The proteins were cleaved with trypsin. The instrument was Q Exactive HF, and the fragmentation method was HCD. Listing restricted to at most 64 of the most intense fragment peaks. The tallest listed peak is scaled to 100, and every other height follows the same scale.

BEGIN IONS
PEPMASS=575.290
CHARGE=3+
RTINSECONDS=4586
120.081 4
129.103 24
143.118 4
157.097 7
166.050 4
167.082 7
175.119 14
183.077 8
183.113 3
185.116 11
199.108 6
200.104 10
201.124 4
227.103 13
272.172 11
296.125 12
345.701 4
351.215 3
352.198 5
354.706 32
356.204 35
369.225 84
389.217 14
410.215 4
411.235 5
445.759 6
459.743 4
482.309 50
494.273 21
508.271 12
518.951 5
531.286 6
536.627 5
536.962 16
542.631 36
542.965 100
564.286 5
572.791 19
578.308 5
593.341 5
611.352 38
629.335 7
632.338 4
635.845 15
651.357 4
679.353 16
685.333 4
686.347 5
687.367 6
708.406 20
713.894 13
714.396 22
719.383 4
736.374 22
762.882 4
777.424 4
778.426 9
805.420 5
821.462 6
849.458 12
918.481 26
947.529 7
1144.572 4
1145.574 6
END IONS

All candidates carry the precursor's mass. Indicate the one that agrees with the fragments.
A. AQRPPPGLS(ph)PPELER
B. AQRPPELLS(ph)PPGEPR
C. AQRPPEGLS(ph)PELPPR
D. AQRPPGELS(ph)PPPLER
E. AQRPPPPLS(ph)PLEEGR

C. The b and y ion matches total 4 for A, 6 for B, 14 for C, 9 for D and 4 for E.

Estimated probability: 99%
Assigned peaks: y1 (175.12), y2 (272.17), y3 (369.23), y3(2+) (185.12), y4 (482.31), y5 (611.35), y6 (708.41), y6(2+) (354.71), y13(2+) (762.88), b2 (200.10), b3 (356.20), b6 (679.35), b7 (736.37), b8 (849.46), y3-H2O (351.22), y3-NH3 (352.20), y5-H2O (593.34), y6-H2O(2+) (345.70), y7-H3PO4 (777.42), y7-H3PO4(2+) (389.22), y8-H3PO4(2+) (445.76), y9-H3PO4 (947.53), y12-H3PO4(2+) (635.85), y13-H3PO4(2+) (713.89), b2-NH3 (183.08), b9-H3PO4 (918.48), b9-H3PO4(2+) (459.74), b10-H3PO4(2+) (508.27), b11-H3PO4 (1144.57), b11-H3PO4(2+) (572.79), b12-H3PO4(2+) (629.34), a6 (651.36), a8 (821.46), p-H3PO4(3+) (542.63), int. PE-CO (199.11), int. PE (227.10), b11-H3PO4 M+1 (1145.57)